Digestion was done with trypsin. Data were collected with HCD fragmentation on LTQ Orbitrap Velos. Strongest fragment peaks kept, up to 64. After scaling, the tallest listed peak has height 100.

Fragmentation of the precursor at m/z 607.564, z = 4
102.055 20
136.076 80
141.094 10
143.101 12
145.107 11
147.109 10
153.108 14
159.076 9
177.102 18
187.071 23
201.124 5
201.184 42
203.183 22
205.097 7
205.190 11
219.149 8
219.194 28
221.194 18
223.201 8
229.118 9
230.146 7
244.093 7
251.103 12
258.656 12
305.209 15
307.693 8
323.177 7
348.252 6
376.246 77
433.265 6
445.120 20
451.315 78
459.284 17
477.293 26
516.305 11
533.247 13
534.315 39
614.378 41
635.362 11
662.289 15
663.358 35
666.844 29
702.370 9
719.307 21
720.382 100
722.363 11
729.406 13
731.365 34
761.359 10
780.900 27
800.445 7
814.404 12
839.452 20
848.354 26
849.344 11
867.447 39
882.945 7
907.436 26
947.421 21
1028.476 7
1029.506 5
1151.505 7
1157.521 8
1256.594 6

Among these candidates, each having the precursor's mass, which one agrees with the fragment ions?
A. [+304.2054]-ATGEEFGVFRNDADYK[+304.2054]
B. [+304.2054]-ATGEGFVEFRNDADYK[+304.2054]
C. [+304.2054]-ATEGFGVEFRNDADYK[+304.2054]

The peptide is [+304.2054]-ATGEGFVEFRNDADYK[+304.2054] (B).

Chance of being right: 99%
Explained peaks:
451.315	y1
614.378	y2
307.693	y2++
729.406	y3
800.445	y4
1029.506	y6
666.844	y8++
731.365	y9++
780.900	y10++
882.945	y12++
376.246	b1
477.293	b2
534.315	b3
663.358	b4
720.382	b5
867.447	b6
814.404	b12++
907.436	b14++
722.363	y9-H2O++
459.284	b2-H2O
516.305	b3-H2O
702.370	b5-H2O
348.252	a1
635.362	a4
839.452	a6
159.076	internal TG
177.102	internal GF-CO
187.071	internal GE
201.124	internal VE-CO
205.097	internal GF
229.118	internal VE
244.093	internal GEG
533.247	internal FRND
102.055	E immonium
136.076	Y immonium
305.209	intact tag